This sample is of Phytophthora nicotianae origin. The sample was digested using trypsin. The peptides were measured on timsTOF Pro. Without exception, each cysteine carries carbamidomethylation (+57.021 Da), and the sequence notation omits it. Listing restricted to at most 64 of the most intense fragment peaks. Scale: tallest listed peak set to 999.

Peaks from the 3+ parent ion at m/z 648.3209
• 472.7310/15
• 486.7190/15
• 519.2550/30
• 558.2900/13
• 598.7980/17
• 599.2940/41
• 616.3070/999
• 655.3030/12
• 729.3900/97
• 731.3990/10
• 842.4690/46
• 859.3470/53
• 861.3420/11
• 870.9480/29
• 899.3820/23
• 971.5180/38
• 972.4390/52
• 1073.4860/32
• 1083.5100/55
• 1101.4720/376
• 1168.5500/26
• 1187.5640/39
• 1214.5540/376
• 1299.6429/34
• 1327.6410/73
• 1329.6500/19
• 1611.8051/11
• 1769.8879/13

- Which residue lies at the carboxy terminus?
  Arginine (R).

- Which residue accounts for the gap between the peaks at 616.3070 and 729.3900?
  Peak-to-peak difference 113.0830; matches leucine or isoleucine (L/I), residue mass 113.0841.

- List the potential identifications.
  MAEFHNELELLPEQSR
Posterior probability: 0.99

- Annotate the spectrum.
  y4+	519.26
y5+	616.31
y6+	729.39
y7+	842.47
y8+	971.52
y13+	1611.81
b7+	859.35
b8+	972.44
b8++	486.72
b9+	1101.47
b10+	1214.55
b11+	1327.64
a11+	1299.64